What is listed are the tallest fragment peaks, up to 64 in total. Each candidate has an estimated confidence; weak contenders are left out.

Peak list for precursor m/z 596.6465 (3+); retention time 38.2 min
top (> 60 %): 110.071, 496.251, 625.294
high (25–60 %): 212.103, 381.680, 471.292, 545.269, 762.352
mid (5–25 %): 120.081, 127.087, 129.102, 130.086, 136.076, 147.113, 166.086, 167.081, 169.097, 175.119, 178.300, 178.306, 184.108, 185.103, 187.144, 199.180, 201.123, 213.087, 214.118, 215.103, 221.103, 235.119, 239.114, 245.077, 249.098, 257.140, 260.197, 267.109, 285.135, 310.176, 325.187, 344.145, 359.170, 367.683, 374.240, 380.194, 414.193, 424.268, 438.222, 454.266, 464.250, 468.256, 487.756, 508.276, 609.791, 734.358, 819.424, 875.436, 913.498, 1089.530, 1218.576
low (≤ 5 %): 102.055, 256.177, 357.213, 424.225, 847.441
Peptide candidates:
#1 [Formyl]-RVPDEHIVDEVPNIK | 80%
Precursor neutral mass: 1786.918 Da
Assigned peaks:
y_1 147.113
y_2 260.197
y_3 374.240
y_4 471.292
y_8 913.498
b_1 185.103
b_4 496.251
b_5 625.294
b_6 762.352
b_6 2+ 381.680
b_7 875.436
b_7 2+ 438.222
b_8 2+ 487.756
b_9 1089.530
b_9 2+ 545.269
b_10 1218.576
b_10 2+ 609.791
y_1-H2O 129.102
y_1-NH3 130.086
y_3-NH3 357.213
y_4-NH3 454.266
a_2 256.177
a_4 468.256
a_6 734.358
a_7 847.441
int. PN-CO 184.108
int. PN 212.103
int. PD 213.087
int. VD 215.103
int. EH-CO 239.114
int. DE 245.077
int. EH-H2O 249.098
int. EH 267.109
int. PNI 325.187
int. VDE 344.145
int. EHI 380.194
imm E 102.055
imm H 110.071

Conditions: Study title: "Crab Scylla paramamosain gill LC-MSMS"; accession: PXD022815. Biological source: Scylla paramamosain. Proteins were proteolysed with trypsin. These are HCD spectra acquired on Orbitrap Fusion Lumos.